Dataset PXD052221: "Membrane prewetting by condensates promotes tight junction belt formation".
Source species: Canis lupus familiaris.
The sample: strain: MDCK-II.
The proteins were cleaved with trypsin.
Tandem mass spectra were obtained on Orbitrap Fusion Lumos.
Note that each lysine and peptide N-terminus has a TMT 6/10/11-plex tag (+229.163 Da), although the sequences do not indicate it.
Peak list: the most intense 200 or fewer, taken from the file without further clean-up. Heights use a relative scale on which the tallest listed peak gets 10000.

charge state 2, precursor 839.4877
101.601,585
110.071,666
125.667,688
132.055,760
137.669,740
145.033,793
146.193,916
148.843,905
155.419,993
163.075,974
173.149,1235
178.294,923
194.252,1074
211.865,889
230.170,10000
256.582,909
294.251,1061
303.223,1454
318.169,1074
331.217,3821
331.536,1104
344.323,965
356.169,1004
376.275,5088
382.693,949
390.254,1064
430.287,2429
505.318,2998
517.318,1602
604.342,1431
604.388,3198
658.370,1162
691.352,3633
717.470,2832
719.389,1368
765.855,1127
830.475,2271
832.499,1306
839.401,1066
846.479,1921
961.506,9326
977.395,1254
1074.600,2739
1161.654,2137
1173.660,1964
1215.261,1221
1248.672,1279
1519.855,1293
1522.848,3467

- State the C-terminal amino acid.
  K = lysine.

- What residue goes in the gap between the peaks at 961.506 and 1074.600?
  That is a gap of 113.094, so it matches leucine or isoleucine (L/I) (residue mass 113.084).

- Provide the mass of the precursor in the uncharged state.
  In daltons, 1676.961, from (m/z − 1.00728) × 2.

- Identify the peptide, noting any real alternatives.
  TVSSLEDIVEK (0.99)

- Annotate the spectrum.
  tag ion at 230.17 | a1 at 303.22 | b1 at 331.22 | y1 at 376.28 | b2 at 430.29 | y2 at 505.32 | b3 at 517.32 | b4 at 604.34 | y3 at 604.39 | y4 at 717.47 | parent-H2O 2+ at 830.48 | y5 at 832.50 | b6 at 846.48 | b7 at 961.51 | b8 at 1074.60 | y8 at 1161.65 | b9 at 1173.66 | y9 at 1248.67

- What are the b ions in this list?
  b1, b2, b3, b4, b6, b7, b8 and b9.

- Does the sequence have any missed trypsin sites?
  The peptide contains none.

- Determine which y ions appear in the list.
  y1, y2, y3, y4, y5, y8 and y9.

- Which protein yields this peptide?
  Transmembrane protein 192 (TMEM192, A0A8P0NZW8), residues 268 to 278 (shared; other genes: 1).